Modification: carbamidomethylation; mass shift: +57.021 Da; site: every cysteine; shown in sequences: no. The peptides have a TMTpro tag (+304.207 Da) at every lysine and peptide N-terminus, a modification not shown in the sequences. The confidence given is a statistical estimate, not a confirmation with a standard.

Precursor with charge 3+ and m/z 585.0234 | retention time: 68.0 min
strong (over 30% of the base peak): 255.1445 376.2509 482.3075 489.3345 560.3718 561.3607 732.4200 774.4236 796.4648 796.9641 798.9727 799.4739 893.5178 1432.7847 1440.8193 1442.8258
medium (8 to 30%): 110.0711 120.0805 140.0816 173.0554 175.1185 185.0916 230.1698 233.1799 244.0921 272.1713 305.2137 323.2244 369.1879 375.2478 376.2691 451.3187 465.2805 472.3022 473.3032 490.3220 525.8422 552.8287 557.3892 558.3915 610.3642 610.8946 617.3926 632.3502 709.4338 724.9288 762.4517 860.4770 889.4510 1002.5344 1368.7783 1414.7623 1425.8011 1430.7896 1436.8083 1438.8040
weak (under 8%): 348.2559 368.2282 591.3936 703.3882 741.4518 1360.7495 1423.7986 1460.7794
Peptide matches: none found
Precursor neutral mass: 1752.048 Da

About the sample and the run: The sample was taken from Homo sapiens. Protease for the digest: trypsin. MS instrument: Orbitrap Exploris 480 | fragmentation: HCD.